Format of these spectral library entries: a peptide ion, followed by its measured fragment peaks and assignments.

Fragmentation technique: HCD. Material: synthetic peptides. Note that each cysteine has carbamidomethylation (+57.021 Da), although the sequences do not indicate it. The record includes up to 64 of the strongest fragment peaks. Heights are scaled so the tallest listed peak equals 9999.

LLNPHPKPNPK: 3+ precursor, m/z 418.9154
110.071 = 9330 "Imm-H"
115.087 = 407
129.102 = 2922 "y1-H2O"
130.086 = 538 "y1-NH3"
136.076 = 471
147.113 = 1133 "y1"
156.076 = 417
162.102 = 668
166.061 = 2961
167.081 = 514
175.119 = 1684
183.113 = 1256
184.108 = 545 "internal-NP-CO"
195.076 = 2110
199.108 = 471
199.180 = 5961 "a2"
207.124 = 2489 "internal-PH-CO"
211.107 = 396
212.102 = 1582 "internal-NP"
213.085 = 402
226.155 = 4719 "y2-H2O"
227.175 = 747 "b2"
228.135 = 1319 "y4++"
235.119 = 8651 "internal-PH"
244.165 = 8139 "y2"
286.130 = 489
304.140 = 476
314.125 = 993
315.109 = 398
320.170 = 498
323.170 = 419
327.668 = 501
331.152 = 1505
332.136 = 963
340.710 = 716 "y6++"
341.181 = 481 "y3-NH3"
345.204 = 1096
349.164 = 748 "internal-NPH"
351.167 = 784
358.209 = 873 "y3"
368.193 = 446
369.174 = 485
385.256 = 2102
392.231 = 502 "b7-NH3++"
400.233 = 1221
400.730 = 676
401.217 = 503
409.237 = 2998 "y7++"
437.252 = 1698 "y4-H2O"
438.239 = 1352 "y4-NH3"
455.261 = 9794 "y4"
457.761 = 710 "y8++"
522.315 = 528
556.299 = 430
557.288 = 429
574.310 = 626
583.353 = 1389 "y5"
610.352 = 414
662.400 = 1011
663.381 = 818 "y6-NH3"
671.361 = 553 "internal-PHPKPN"
680.409 = 9999 "y6"
817.476 = 532 "y7"
914.526 = 561 "y8"
Match probability: 99%

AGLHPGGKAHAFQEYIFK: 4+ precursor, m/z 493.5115
110.071 = 1173 "Imm-H"
120.081 = 1269 "Imm-F"
129.066 = 657 "b2"
129.102 = 800 "y1-H2O"
130.086 = 367 "y1-NH3"
136.076 = 988 "Imm-Y"
147.113 = 900 "y1"
234.124 = 338
251.150 = 1402 "internal-LH"
290.161 = 558
294.181 = 1733 "y2"
308.172 = 1856 "internal-GLH"
351.214 = 620 "a4"
372.874 = 606
379.209 = 940 "b4"
382.206 = 443 "b12+++"
387.880 = 355
407.265 = 942 "y3"
419.215 = 272
424.891 = 350 "b13+++"
458.238 = 284
463.751 = 785 "b10++"
467.905 = 424 "b14+++"
476.002 = 317
489.009 = 308 "prec-H2O++++"
489.257 = 999 "prec-NH3++++"
489.507 = 1011 "prec-NH3++++ isotope"
499.270 = 658 "b11++"
529.277 = 500
531.612 = 1918 "y14+++"
537.285 = 345
548.295 = 322 "internal-PGGKAH"
570.328 = 1036 "y4"
571.289 = 367
571.628 = 617
572.804 = 719 "b12++"
577.299 = 1966 "y15+++"
581.320 = 273
593.647 = 461
614.993 = 997 "y16+++"
615.327 = 1268 "y16+++ isotope"
619.334 = 352
622.322 = 430
628.326 = 1562 "b13-NH3++"
634.000 = 9999 "y17+++"
636.833 = 759 "b13++"
639.344 = 325
655.289 = 637
655.792 = 1039
682.860 = 836 "y11-NH3++"
699.372 = 1053 "y5"
701.354 = 1417 "b14++"
748.387 = 436 "y13++"
748.890 = 453 "y13++ isotope"
766.399 = 274
782.886 = 710 "b15++"
788.403 = 666 "y14-NH3++"
796.915 = 5911 "y14++"
803.911 = 294
810.406 = 310 "y6-NH3"
827.430 = 646 "y6"
839.428 = 322 "b16++"
974.500 = 325 "y7"
1045.533 = 310 "y8"
Match probability: 99%

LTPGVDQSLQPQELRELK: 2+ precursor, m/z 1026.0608
260.196 = 125 "y2"
369.176 = 431 "internal-PGVD"
545.340 = 104 "y4"
583.311 = 172 "b6"
658.424 = 205 "y5"
734.912 = 527 "y12++"
789.395 = 131
792.427 = 168 "y13++"
825.414 = 203
845.944 = 305
854.949 = 208
896.470 = 141 "b16++"
909.992 = 361 "y16-H2O++"
918.995 = 9999 "y16++"
953.007 = 426 "b17++"
962.016 = 133
969.521 = 348 "y17++"
971.964 = 137
974.524 = 142
993.490 = 102
993.972 = 115
994.498 = 119
1004.057 = 289
1012.580 = 1482 "y8"
1016.520 = 153
1017.061 = 2106 "prec-H2O++"
1018.045 = 246
1021.534 = 128 "b10-H2O"
1039.541 = 576 "b10"
1140.637 = 288 "y9"
1253.730 = 118 "y10"
1340.766 = 167 "y11"
1468.814 = 343 "y12"
1583.841 = 227 "y13"
Match probability: 99%